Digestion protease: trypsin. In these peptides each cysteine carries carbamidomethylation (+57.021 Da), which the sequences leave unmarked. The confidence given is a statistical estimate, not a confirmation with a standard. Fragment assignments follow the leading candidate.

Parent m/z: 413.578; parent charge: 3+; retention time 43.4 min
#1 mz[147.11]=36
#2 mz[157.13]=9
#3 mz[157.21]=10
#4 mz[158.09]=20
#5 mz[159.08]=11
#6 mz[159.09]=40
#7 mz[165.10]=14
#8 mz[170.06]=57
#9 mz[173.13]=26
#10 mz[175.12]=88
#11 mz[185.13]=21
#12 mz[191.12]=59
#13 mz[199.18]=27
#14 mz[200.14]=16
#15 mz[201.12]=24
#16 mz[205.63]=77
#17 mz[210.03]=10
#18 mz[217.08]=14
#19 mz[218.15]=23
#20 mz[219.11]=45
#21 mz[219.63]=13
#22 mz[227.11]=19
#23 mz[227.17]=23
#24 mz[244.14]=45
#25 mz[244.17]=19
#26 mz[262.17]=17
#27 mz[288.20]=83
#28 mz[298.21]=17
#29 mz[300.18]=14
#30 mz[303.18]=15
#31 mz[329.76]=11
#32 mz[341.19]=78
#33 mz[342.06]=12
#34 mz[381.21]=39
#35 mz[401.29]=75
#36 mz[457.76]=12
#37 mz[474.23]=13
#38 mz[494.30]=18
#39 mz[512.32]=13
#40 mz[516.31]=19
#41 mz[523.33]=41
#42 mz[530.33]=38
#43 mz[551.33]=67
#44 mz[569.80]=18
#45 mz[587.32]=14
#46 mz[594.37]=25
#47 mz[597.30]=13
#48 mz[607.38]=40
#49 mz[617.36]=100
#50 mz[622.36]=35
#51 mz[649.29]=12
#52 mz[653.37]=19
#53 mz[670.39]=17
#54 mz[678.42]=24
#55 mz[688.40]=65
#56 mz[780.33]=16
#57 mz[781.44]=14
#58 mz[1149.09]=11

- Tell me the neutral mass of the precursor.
  From (m/z − 1.00728) × 3 we get 1237.712 Da.

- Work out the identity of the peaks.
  {"y1": 175.12, "y2": 288.20, "y3": 401.29, "y4": 530.33, "y5": 617.36, "y6": 688.40, "b2": 244.14, "b3": 341.19, "b4(2+)": 219.63, "b5": 551.33, "b6": 622.36, "y1-17": 158.09, "y4-18": 512.32, "y5-18(2+)": 300.18, "y6-18": 670.39, "b2-17": 227.11, "b6-17(2+)": 303.18, "a5": 523.33, "a6": 594.37, "internal-LA-28": 157.13, "internal-AS": 159.08, "internal-LA": 185.13, "internal-LL-28": 199.18, "internal-SE": 217.08, "internal-LL": 227.17}

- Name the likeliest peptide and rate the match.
  SRPPLASELLR
Conf.: 99%

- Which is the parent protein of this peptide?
  GTPase LSG1-1 (LSG1-1, Q9SHS8), residues 419 to 429; it is shared, with other genes numbering 2.

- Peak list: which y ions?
  y1, y2, y3, y4, y5 and y6.